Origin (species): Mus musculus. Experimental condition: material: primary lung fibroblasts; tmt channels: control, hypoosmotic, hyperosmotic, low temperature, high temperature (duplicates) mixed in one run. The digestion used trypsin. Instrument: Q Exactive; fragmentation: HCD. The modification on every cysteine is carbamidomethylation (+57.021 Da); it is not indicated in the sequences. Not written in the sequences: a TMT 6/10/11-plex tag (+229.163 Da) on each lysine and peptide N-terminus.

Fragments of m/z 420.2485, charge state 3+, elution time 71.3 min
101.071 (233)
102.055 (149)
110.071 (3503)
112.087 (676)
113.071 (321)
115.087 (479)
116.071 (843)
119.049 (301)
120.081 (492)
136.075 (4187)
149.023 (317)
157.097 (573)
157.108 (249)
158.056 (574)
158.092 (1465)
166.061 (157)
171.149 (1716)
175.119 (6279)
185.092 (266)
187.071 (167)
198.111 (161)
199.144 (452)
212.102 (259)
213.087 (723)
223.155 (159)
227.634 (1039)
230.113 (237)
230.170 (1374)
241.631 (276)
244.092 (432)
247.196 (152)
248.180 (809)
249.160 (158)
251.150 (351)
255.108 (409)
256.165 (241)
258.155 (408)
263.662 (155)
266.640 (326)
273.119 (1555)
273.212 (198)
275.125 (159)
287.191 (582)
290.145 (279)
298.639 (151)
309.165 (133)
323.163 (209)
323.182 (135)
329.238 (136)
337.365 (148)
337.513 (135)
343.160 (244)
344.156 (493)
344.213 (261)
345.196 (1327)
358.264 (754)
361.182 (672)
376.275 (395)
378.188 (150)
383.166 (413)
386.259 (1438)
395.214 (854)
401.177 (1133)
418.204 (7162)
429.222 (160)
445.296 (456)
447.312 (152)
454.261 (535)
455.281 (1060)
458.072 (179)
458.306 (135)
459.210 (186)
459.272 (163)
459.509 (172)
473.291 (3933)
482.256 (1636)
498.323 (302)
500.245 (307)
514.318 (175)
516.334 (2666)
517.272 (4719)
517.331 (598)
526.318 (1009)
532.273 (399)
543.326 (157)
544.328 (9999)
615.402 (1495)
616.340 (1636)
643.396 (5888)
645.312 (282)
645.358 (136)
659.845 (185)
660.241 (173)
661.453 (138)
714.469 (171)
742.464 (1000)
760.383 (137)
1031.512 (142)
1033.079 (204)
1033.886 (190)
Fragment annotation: {"Imm-R-NH3": 112.09, "int(VG)": 157.10, "y1-H2O+": 157.11, "y1-NH3+": 158.09, "int(VV-CO)": 171.15, "y1+": 175.12, "int(AD)": 187.07, "int(VV)": 199.14, "intact tag": 230.17, "int(GAD)": 244.09, "int(VVG)": 256.17, "y2-NH3+": 273.12, "b1+": 287.19, "y2+": 290.15, "int(VGAD)": 343.16, "y3-NH3+": 344.16, "a2+": 358.26, "y3+": 361.18, "b2+": 386.26, "y4-NH3+": 401.18, "y4+": 418.20, "a3+": 445.30, "b3-H2O+": 455.28, "b3+": 473.29, "y5-NH3+": 500.25, "a4+": 516.33, "y5+": 517.27, "b4-H2O+": 526.32, "b4+": 544.33, "a5+": 615.40, "y6+": 616.34, "b5+": 643.40, "a6+": 714.47, "b6+": 742.46}
Shortlist:
#1 GVSAVVVGADR, probability 0.99
Modifications: only the fixed ones | Formula: C51[13C]4H96N15[15N]O17 | Mass error: -0.6 ppm | Matched intensity: 68% | Protein's organism: Mus musculus | Order not fixed by the main ion series: none